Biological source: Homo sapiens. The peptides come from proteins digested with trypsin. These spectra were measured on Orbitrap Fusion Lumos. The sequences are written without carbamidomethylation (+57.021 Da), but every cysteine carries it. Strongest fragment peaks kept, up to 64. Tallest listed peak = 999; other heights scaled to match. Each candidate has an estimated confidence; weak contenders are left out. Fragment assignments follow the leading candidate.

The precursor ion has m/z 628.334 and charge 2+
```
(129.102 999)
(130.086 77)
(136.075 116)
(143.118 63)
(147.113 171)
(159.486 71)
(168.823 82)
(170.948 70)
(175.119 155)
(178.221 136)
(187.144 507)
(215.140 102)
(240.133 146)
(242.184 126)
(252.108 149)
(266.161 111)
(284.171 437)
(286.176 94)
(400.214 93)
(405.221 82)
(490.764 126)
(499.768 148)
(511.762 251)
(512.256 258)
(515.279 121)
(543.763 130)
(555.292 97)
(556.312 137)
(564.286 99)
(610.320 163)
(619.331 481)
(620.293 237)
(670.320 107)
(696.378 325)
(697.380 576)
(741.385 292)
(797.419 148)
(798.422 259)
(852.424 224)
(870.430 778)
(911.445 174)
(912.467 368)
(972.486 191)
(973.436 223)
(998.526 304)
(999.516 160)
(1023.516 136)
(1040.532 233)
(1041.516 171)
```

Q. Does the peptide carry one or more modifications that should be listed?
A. No modifications to list.

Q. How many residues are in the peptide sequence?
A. The peptide has 11 residues.

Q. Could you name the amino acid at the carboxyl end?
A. K, lysine.

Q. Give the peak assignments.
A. 147.11 is y1 | 284.17 is y2 | 741.39 is y6 | 870.43 is y7 | 998.53 is y8 | 499.77 is y8++ | 556.31 is y9++ | 515.28 is b5 | 972.49 is b9 | 555.29 is b10++ | 129.10 is y1-H2O | 130.09 is y1-NH3 | 266.16 is y2-H2O | 852.42 is y7-H2O | 490.76 is y8-H2O++ | 240.13 is b3-H2O | 619.33 is p-H2O++

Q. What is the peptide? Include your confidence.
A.
#1 GSLKEDLTQHK: 99%

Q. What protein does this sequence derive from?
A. Protein sprouty homolog 1 (SPRY1, O43609), residues 168 to 178.

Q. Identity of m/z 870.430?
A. The peak at m/z 870.430 is the ion y7, which here means the last 7 residues (EDLTQHK), charge 1+.

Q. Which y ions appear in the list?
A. y1, y2, y6, y7, y8 and y9.